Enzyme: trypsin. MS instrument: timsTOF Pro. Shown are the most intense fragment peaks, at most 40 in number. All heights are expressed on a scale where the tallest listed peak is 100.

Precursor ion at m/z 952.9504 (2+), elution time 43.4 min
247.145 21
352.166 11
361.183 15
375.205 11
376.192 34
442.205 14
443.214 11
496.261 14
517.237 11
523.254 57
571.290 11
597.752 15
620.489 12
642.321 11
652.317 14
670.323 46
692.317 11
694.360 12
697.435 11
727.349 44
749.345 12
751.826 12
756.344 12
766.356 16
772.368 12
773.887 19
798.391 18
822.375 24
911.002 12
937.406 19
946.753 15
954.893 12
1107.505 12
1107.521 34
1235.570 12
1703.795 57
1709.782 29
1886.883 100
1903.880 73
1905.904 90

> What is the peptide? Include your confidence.
FVEFFGAGLDNM[Oxidation]SLADR (confidence 99%)

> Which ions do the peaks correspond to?
mz,ion
361.183,y3
822.375,y7
937.406,y8
1107.505,y10
1235.570,y12
247.145,b2
376.192,b3
523.254,b4
670.323,b5
727.349,b6
798.391,b7
517.237,y9-NH3^2
756.344,y14-H2O^2
652.317,b5-H2O
352.166,FFG internal

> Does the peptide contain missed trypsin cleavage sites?
Missed sites: 0.

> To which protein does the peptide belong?
Aconitate hydratase (acnA, Q57FS8), residues 286 to 302.

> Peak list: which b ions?
b2, b3, b4, b5, b6 and b7.

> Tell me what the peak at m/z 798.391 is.
m/z 798.391 is b7: the first 7 residues (FVEFFGA), charge 1+.